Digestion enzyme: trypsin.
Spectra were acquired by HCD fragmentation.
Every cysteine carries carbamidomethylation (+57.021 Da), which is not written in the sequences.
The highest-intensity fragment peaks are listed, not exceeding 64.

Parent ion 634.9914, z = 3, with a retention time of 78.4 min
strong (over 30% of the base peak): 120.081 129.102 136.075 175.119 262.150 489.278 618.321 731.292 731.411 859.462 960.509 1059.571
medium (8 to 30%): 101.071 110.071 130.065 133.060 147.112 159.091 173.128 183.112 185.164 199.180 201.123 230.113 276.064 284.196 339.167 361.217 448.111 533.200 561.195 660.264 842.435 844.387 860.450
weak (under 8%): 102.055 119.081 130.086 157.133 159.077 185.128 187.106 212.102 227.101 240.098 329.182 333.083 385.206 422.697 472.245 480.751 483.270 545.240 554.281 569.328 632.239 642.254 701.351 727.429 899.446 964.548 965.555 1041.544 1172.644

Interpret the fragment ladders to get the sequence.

For the precursor at m/z 634.9914 in charge state 3+, the neutral mass is 1901.952 Da.

y-ion series, C-terminus onward, starting at 19.018 (water plus a proton):
y1 175.119: +156.101 = R
y2 262.150: +87.031 = S
y3 361.217: +99.067 = V
y4 489.278: +128.061 = Q
y5 618.321: +129.043 = E
y6 731.411: +113.090 = L/I
y7 859.462: +128.051 = Q
y8 960.509: +101.047 = T
y9 1059.571: +99.062 = V
y10 1172.644: +113.073 = L/I
Between the last y ion and the whole peptide (MH+): 730.32 = a gap (residues unknown)

b fragments, read from the N-terminus, starting with one proton (1.007):
b2 276.064: +275.057 = maybe C(+57.02) + D; order not shown
b3 333.083: +57.019 = G
b4 448.111: +115.028 = D
b5 561.195: +113.084 = L/I
b6 660.264: +99.069 = V
b7 731.292: +71.028 = A
b8 844.387: +113.095 = L/I

Reading, N- to C-terminus: <gap 275.057>GDLVALVTQLEQVSR (unresolved stretches are given as masses). Read L as L or I.

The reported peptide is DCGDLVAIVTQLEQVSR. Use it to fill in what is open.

275.057 Da is DC[Carbamidomethyl], whose residues add up to 275.058.
Its calculated mass is 1901.952 Da, and the precursor gives 1901.952.

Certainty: very strong
Interpreted peaks:
m/z 960.509: y8+
m/z 618.321: y5+
m/z 731.411: y6+
m/z 731.292: b7+
m/z 489.278: y4+
m/z 262.150: y2+
m/z 175.119: y1+
m/z 1059.571: y9+
m/z 859.462: y7+
m/z 276.064: b2+
m/z 844.387: b8+
m/z 230.113: int TQ
m/z 101.071: immonium Q
m/z 660.264: b6+
m/z 448.111: b4+
m/z 561.195: b5+
m/z 201.123: int VT
m/z 361.217: y3+
m/z 183.112: int VT-H2O
m/z 842.435: y7-NH3+
m/z 533.200: a5+
m/z 173.128: int VT-CO
m/z 284.196: int LVA
m/z 329.182: int VTQ
m/z 472.245: y4-NH3+
m/z 385.206: int GDLV
m/z 187.106: int VS
m/z 333.083: b3+
m/z 185.128: int AI
m/z 157.133: int AI-CO
m/z 1172.644: y10+
m/z 480.751: y8++
m/z 642.254: b6-H2O+
m/z 102.055: immonium E
m/z 212.102: int TQ-H2O